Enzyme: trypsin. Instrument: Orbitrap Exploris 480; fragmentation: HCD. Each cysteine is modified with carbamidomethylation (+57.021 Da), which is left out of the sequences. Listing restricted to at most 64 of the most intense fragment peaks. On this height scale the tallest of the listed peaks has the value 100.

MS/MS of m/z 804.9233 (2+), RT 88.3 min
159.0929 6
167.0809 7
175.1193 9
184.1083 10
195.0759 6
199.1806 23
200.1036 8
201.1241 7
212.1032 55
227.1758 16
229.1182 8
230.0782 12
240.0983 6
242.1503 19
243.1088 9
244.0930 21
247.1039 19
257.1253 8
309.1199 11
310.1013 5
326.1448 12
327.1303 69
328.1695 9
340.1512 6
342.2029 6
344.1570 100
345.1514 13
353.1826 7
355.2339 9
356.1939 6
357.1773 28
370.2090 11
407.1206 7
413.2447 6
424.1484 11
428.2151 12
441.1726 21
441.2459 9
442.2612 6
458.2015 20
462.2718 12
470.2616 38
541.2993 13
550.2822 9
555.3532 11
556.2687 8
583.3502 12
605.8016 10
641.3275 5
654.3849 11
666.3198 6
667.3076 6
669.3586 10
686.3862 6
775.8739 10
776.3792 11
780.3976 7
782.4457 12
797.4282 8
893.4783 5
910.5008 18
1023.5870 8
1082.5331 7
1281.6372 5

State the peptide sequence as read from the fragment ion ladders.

At charge 2+, a precursor m/z of 804.9233 gives a neutral mass of 1607.832 Da.

y series, C-terminal end first, starting from the mass of water plus a proton (19.018):
y2 247.1039: +228.0861 = a gap that could be M + P, or N + N
y3 344.1570: +97.0531 = P
y4 458.2015: +114.0445 = N
Delta mass, final y ion to intact peptide (MH+): 1150.64 = a stretch of undetermined residues

b series, read from the N-terminus, starting from a proton (1.007):
b2 227.1758: +226.1685 = possibly L/I + L/I
b3 355.2339: +128.0581 = Q
b4 470.2616: +115.0277 = D
b5 583.3502: +113.0886 = L/I
b6 654.3849: +71.0347 = A
b7 782.4457: +128.0608 = Q
b8 910.5008: +128.0551 = Q
b9 1023.5870: +113.0862 = L/I

Joining the ladders at b 1023.5870 and y 458.2015: 128.06 = Q

Reading, N- to C-terminus: [gap 226.1685]QDLAQQLQNP[gap 228.0861] (unresolved stretches are given as masses). L stands for leucine or isoleucine, which have the same mass.

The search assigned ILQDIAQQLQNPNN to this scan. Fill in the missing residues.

Gap 226.1685 -> IL (226.168)
Gap 228.0861 -> NN (228.086)
Its calculated mass is 1607.827 Da, and the precursor gives 1607.832.

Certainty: 0.99
Fragment assignments: 344.16 = y3; 327.13 = y3-17; 212.10 = NP internal; 470.26 = b4; 357.18 = LQD internal; 199.18 = a2; 244.09 = QD internal; 441.17 = y4-17; 458.20 = y4; 242.15 = LQ internal; 247.10 = y2; 910.50 = b8; 227.18 = b2; 782.45 = b7; 326.14 = y3-18; 583.35 = b5; 230.08 = y2-17; 428.22 = QDIA internal; 654.38 = b6; 555.35 = a5; 370.21 = QQL internal; 184.11 = NP-28 internal; 355.23 = b3; 243.11 = QN internal; 441.25 = IAQQ internal; 1023.59 = b9; 257.13 = QQ internal; 200.10 = AQ internal; 229.12 = DI internal; 201.12 = DI-28 internal; 356.19 = LQN internal; 893.48 = b8-17